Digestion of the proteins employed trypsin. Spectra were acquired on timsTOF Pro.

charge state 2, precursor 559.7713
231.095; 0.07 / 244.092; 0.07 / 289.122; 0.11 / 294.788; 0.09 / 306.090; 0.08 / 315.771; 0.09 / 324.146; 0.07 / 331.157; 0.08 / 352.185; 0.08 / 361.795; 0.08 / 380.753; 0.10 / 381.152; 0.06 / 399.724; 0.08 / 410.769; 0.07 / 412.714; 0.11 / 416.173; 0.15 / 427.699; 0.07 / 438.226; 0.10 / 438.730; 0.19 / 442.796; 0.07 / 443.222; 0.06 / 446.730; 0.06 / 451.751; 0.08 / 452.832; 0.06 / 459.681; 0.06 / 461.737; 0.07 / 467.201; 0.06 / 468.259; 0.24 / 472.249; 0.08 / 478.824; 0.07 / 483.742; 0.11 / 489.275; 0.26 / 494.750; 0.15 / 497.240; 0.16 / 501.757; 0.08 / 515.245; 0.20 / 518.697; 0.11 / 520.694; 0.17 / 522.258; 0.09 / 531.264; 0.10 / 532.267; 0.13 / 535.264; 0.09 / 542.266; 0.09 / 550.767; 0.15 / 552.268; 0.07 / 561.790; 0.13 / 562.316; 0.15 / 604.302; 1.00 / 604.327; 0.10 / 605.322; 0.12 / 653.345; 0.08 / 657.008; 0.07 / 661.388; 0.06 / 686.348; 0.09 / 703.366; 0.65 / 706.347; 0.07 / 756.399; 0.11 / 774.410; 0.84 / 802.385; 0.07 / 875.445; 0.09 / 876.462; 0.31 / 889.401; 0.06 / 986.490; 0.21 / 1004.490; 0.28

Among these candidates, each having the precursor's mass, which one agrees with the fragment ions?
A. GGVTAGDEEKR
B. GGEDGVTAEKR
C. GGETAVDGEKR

Answer: C (GGETAVDGEKR). Count of matched b and y ions: 3 for A, 5 for B and 12 for C.

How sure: 99%
Assignments: [(231.095, "int(ET)"), (244.092, "b3"), (352.185, "y6^2+"), (416.173, "b5"), (438.226, "y8^2+"), (472.249, "y4-17"), (489.275, "y4"), (497.240, "b6-18"), (515.245, "b6"), (522.258, "y10-18^2+"), (531.264, "y10^2+"), (550.767, "precursor-18^2+"), (604.302, "y5"), (686.348, "y6-17"), (703.366, "y6"), (756.399, "y7-18"), (774.410, "y7"), (875.445, "y8"), (986.490, "y9-18"), (1004.490, "y9")]